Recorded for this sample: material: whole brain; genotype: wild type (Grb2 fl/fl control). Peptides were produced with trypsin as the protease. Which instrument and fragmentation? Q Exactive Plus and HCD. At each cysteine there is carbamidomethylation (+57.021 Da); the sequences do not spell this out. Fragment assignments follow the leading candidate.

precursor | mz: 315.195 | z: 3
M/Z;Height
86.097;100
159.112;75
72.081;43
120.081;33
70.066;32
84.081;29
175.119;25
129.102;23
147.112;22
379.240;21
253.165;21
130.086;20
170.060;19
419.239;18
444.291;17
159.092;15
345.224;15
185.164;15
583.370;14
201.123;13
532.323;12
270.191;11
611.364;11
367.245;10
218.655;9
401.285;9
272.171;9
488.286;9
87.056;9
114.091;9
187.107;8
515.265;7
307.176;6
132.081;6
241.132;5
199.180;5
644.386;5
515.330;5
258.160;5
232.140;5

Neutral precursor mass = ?
Neutral mass = 3 × (m/z − 1.00728) = 942.563 Da.

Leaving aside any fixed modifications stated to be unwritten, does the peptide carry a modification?
None to report.

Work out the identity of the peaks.
147.112 -> y1 +K; 488.286 -> y4 +PPF; 644.386 -> y5 +R; 379.240 -> y6^2 +I; 187.107 -> b2 +SV; 129.102 -> y1-H2O; 130.086 -> y1-NH3; 159.112 -> a2; 270.191 -> internal-IR; 367.245 -> internal-IRP; 70.066 -> immonium P; 72.081 -> immonium V; 84.081 -> immonium K-NH3; 86.097 -> immonium L/I; 120.081 -> immonium F

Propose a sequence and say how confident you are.
SVIRPPFK 0.99

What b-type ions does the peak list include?
b2.